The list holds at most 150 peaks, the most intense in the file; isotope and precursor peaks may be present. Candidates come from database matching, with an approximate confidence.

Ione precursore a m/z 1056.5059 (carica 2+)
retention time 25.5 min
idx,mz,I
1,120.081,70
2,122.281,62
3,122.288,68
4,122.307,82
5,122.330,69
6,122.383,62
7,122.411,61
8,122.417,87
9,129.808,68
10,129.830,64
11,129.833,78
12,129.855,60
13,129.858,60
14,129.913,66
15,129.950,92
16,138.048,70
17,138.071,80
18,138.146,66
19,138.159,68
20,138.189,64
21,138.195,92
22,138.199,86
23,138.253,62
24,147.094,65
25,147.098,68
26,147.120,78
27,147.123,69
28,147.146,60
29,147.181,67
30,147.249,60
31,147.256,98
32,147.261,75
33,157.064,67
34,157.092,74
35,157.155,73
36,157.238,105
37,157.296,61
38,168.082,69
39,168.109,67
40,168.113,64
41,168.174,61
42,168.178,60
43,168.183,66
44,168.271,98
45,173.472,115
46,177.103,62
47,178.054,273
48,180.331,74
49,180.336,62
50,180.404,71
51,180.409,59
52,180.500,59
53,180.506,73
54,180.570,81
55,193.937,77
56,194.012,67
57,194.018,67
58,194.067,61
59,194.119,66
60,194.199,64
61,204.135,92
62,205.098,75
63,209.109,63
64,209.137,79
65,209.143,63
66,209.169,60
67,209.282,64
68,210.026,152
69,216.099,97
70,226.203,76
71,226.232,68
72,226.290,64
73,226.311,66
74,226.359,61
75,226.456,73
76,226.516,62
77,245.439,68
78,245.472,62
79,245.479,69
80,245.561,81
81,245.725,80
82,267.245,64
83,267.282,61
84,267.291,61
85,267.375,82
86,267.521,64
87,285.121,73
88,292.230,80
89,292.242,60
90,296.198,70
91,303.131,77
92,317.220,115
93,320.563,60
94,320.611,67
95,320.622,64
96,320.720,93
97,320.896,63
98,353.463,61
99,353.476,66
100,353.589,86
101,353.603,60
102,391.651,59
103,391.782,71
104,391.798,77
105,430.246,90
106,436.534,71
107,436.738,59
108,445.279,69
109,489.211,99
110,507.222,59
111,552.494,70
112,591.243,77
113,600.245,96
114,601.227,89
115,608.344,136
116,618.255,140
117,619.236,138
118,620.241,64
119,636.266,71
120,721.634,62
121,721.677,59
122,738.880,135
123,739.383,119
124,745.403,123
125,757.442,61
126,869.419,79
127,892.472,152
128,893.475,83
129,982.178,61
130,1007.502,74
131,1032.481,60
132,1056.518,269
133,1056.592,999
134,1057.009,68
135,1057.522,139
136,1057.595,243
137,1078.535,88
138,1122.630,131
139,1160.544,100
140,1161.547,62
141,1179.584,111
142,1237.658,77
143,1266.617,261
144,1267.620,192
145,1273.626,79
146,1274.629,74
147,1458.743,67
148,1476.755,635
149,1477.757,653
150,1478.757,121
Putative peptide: GFSNTEPISTADFHYQLGK
Confidence: 99%
PTMs: none; Precursor mass error: +0.6 ppm; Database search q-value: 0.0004; Source protein: Deoxyhypusine synthase-like protein (dys-1, Q1Q3T5); Position in protein: 160-178; Measured neutral mass: 2110.997 Da
Peak identities: 204.135 y2, 317.220 y3, 445.279 y4, 608.344 y5, 745.403 y6, 892.472 y7, 1007.502 y8, 1078.535 y9, 1179.584 y10, 1266.617 y11, 1476.755 y13, 738.880 y13^2, 205.098 b2, 507.222 b5, 636.266 b6, 1458.743 y13-H2O, 489.211 b5-H2O, 618.255 b6-H2O, 619.236 b6-NH3, 177.103 a2, 285.121 int. SNT-H2O, 303.131 int. SNT, 120.081 imm F, 620.241 b6-NH3 isotope, 739.383 y13^2 isotope, 893.475 y7 isotope, 1267.620 y11 isotope, 1477.757 y13 isotope, 1478.757 y13 2nd isotope

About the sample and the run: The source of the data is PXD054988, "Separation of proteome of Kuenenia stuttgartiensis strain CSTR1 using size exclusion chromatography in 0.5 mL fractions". Taxonomy: Candidatus Kuenenia stuttgartensis. The sample was digested using trypsin. The measurements used Orbitrap Fusion as the mass spectrometer and HCD for fragmentation.